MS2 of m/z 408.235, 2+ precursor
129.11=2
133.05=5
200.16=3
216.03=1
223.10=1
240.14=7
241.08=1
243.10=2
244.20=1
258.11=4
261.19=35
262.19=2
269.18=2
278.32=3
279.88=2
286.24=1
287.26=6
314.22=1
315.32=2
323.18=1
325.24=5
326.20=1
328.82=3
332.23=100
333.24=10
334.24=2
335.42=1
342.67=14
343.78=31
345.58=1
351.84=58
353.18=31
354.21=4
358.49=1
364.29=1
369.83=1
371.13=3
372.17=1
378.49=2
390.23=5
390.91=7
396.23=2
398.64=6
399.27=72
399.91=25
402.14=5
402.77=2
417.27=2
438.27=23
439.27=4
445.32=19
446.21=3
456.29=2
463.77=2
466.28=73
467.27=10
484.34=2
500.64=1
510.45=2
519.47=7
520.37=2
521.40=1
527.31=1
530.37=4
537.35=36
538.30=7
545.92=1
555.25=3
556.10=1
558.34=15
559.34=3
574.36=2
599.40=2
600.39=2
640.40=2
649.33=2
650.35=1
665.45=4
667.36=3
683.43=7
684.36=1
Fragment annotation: y1 +N at 133.05 | y2 +K at 261.19 | y3 +A at 332.23 | y4 +I at 445.32 | y5 +L at 558.34 | y6^2 +Q at 343.78 | b2 +EQ at 258.11 | b3 +L at 371.13 | b5 +IA at 555.25 | b6 +K at 683.43 | b2-H2O at 240.14 | b3-H2O at 353.18 | b4-H2O at 466.28 | b5-H2O at 537.35 | b6-H2O at 665.45 | prec-H2O^2 at 399.27 | b3 iso1 at 372.17 | y4 iso1 at 446.21 | b5 iso1 at 556.10 | y5 iso1 at 559.34 | b6 iso1 at 684.36
Top hit: EQLIAKN, 0.99
Modifications: none | Bonds covered: 6 of 6 | Protein match: Keratin, type I cytoskeletal 9 (KRT9, P35527) | Species: Homo sapiens | Order taken from the database: none

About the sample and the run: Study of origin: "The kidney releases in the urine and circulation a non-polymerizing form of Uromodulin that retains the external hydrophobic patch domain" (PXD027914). Sample species: Homo sapiens. Conditions of this sample: method: Orbitrap Fusion Lumos, chymotrypsin digest, CID. Proteins were digested with chymotrypsin. Fragmentation used: CID. MS2 resolution: low (0.5 m/z tolerance).